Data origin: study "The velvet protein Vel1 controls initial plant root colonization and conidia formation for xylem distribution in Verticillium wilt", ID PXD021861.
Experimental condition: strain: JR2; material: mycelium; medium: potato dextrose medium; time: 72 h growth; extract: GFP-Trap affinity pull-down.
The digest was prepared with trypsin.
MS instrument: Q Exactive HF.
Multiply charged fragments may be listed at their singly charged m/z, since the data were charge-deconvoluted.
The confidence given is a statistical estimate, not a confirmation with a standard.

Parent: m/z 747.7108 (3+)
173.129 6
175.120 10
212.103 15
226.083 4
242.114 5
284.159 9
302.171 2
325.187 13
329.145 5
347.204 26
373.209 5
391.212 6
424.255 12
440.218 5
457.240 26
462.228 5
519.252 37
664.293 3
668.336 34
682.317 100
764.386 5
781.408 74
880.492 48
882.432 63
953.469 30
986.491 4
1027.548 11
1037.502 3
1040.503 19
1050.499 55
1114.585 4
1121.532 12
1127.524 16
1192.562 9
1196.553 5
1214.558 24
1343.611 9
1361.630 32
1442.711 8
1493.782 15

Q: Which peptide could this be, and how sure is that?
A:
1. KNDVPNIVFSSSATVYGDATR, high

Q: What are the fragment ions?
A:
mz,ion
175.12,y1
212.10,PN internal
325.19,PNI internal
329.15,NDV internal
347.20,y3
391.21,b7^2
424.26,VPNI internal
440.22,b4-NH3
457.24,b4
462.23,y4
519.25,y5
664.29,y6-H2O
668.34,b6
682.32,y6
764.39,b7-NH3
781.41,b7
880.49,b8
882.43,y8
953.47,y9
1027.55,b9
1040.50,y10
1114.59,b10
1127.52,y11
1196.55,y12-H2O
1214.56,y12
1343.61,y13-H2O
1361.63,y13
1442.71,b14-H2O

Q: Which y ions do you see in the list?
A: y1, y3, y4, y5, y6, y8, y9, y10, y11, y12 and y13.

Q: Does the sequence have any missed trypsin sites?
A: 1, after K1.

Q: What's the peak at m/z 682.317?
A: At m/z 682.317 the ion is y6, which denotes the last 6 residues (YGDATR), charge 1+.

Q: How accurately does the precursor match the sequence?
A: Calculation gives m/z 747.7097, hence an error of +1.4 ppm.